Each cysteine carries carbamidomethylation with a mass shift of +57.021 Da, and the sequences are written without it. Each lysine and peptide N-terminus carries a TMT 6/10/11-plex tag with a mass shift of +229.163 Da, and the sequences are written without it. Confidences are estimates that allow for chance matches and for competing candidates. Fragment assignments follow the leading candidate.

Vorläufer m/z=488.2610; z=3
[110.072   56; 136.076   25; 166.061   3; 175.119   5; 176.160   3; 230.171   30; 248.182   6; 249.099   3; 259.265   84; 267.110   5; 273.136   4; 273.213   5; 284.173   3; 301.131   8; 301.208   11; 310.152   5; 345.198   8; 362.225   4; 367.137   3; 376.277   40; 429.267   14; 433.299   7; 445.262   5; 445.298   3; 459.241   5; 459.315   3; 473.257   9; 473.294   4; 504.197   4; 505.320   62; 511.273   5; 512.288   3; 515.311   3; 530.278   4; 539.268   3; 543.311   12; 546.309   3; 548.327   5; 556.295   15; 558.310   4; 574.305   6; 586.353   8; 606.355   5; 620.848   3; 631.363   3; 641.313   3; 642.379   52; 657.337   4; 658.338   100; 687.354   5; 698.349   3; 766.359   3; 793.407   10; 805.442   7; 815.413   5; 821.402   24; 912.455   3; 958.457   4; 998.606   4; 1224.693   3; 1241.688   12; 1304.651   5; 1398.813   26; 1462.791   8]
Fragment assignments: immonium H 110.07, immonium Y 136.08, tag ion 230.17, internal HE-H2O 249.10, internal HE 267.11, internal YH-CO 273.14, a1 273.21, internal YH 301.13, b1 301.21, y1 376.28, b2 429.27, y2 505.32, a3 515.31, b3 543.31, b4-NH3 641.31, y3 642.38, b4 658.34, a5 793.41, y4 805.44, b5 821.40, b6 958.46
Best candidate: AQNDYHEK
Assignment confidence: very strong
Other contenders: none
Modifications: only the fixed ones
Elemental formula: C58[13C]8H101N15[15N]2O20
Precursor mass error: -0.4 ppm
Explained intensity: 61%
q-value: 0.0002
Protein match: Ktr system potassium uptake protein C (ktrC, P39760)
Location: 100-107
Stretches of unproven order: none

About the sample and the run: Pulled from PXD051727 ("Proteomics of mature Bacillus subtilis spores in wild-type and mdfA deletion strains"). Species of origin: Bacillus subtilis PY79. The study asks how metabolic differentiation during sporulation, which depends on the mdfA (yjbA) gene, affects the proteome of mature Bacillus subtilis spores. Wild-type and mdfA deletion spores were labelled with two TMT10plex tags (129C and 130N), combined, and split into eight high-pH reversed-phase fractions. The sample: strain: PY79; material: mature spores; extract: high pH reversed-phase peptide fraction; fraction: 1. The digest was prepared with trypsin. The instrument used was Orbitrap Fusion.